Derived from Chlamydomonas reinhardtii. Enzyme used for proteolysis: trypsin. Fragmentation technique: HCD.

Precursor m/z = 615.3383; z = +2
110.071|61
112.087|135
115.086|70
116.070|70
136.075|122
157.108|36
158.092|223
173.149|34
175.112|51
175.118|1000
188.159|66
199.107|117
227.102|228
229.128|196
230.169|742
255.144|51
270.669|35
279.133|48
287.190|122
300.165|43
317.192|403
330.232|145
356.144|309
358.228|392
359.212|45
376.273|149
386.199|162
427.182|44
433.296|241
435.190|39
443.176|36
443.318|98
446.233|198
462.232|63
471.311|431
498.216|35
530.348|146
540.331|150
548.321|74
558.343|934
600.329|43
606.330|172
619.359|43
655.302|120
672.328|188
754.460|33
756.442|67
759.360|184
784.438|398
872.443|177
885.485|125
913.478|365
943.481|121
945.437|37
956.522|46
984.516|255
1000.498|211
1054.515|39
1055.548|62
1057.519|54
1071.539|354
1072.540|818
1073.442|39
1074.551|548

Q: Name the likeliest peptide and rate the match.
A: [TMT6plex]-GALSPEEAAR
ID confidence: 0.99

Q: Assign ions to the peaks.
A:
175.12: y1
317.19: y3
446.23: y4
672.33: y6
759.36: y7
872.44: y8
943.48: y9
287.19: b1
358.23: b2
471.31: b3
558.34: b4
784.44: b6
913.48: b7
984.52: b8
1055.55: b9
157.11: y1-H2O
158.09: y1-NH3
229.13: y2-NH3
300.17: y3-NH3
279.13: y5-H2O²⁺
655.30: y6-NH3
540.33: b4-H2O
330.23: a2
443.32: a3
530.35: a4
756.44: a6
885.49: a7
956.52: a8
606.33: p-H2O²⁺
199.11: PE-CO internal
227.10: PE internal
356.14: PEE internal
427.18: PEEA internal
443.18: SPEE internal
498.22: PEEAA internal
112.09: imm(R-NH3)
230.17: whole tag

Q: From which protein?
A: YdbS-like PH domain-containing protein (CHLRE_01g025350v5, A0A2K3E6F2), residues 134 to 143.